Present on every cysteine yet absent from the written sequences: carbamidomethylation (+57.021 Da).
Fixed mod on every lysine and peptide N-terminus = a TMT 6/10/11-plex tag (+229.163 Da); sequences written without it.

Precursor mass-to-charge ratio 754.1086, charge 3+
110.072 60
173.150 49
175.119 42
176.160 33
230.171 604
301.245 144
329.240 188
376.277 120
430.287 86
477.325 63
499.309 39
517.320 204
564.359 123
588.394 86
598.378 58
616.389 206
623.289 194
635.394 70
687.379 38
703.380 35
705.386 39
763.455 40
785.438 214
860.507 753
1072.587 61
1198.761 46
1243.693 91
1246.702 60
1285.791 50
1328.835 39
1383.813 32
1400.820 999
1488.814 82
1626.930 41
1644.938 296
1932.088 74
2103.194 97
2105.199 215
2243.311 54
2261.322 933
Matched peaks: 376.277 is y1 | 477.325 is y2 | 564.359 is y3 | 635.394 is y4 | 763.455 is y6 | 860.507 is y7 | 1644.938 is y13 | 1932.088 is y16 | 329.240 is b1 | 430.287 is b2 | 517.320 is b3 | 616.389 is b4 | 1198.761 is b8 | 1285.791 is b9 | 1400.820 is b10 | 1626.930 is y13-H2O | 499.309 is b3-H2O | 598.378 is b4-H2O | 301.245 is a1 | 588.394 is a4 | 785.438 is internal-PGKASD | 230.171 is tag ion
Putative peptide: VTSVPGKASDPGAASTK - firm
PTMs: only the fixed ones
Calculated monoisotopic mass: 2259.3043 Da
Precursor mass error: -0.1 ppm
Cleavages seen: 12 of 16
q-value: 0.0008
Residues whose order the peaks leave open: P5-A8, G12-A13

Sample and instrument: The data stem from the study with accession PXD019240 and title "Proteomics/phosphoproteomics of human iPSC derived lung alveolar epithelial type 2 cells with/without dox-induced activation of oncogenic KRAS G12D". Sample from Homo sapiens. Conditions of this sample: strain: iPSC line with NKX2-1 GFP and SFTPC tdTomato reporters; material: iPSC-derived alveolar epithelial type 2 cells; genotype: doxycycline-inducible KRAS G12D in AAVS1; extract: whole proteome; tmt mix: doxycycline vs vehicle. Proteolysis was carried out with trypsin. Spectra from Q Exactive HF-X. The software merged each recognised isotope cluster into one peak at charge 1.